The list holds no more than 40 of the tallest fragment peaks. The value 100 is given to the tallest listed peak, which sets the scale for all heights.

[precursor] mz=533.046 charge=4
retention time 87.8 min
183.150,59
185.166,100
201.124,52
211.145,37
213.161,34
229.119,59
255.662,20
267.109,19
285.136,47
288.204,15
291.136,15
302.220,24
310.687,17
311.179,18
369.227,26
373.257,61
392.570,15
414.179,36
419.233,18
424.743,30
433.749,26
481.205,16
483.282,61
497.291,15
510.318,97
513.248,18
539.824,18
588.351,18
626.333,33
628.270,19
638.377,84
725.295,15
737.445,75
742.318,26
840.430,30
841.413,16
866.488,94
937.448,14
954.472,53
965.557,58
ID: LVFHEVDNPLVEVQHALR[+14.0157]
Probability correct: 85%
PTMs: methylation on R18 | Molecular formula: C97H153N27O27 | Monoisotopic mass: 2128.1429 Da | Intensity explained: 91% | Bond coverage: 13 of 17 | Order not fixed by the main ion series: L1-V2, F3-H4, V6-D7, L17-R18
Marked peaks: {"185.166": "a2", "510.318": "y4", "866.488": "y7", "638.377": "y5", "737.445": "y6", "483.282": "y8 2+", "373.257": "y3", "229.119": "int EV", "183.150": "int PL-CO", "965.557": "y8", "954.472": "b8", "201.124": "int EV-CO", "285.136": "int FH", "211.145": "int PL", "414.179": "int FHE", "213.161": "b2", "626.333": "b5", "424.743": "y7-H2O 2+", "840.430": "b7", "369.227": "y6 2+", "433.749": "y7 2+", "302.220": "y2", "255.662": "y4 2+", "267.109": "int HE", "588.351": "y10 2+", "311.179": "y5-NH3 2+", "513.248": "int VFHE", "539.824": "y9 2+", "481.205": "int HEVD", "392.570": "y10 3+", "497.291": "b4", "937.448": "b8-NH3"}

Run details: The study's record names Candidatus Kuenenia stuttgartensis and Candidatus Brocadia sapporoensis. Recorded for this sample: material: enrichment culture biomass. Proteins were subjected to digestion with trypsin. How were the spectra acquired? On Q Exactive, using HCD.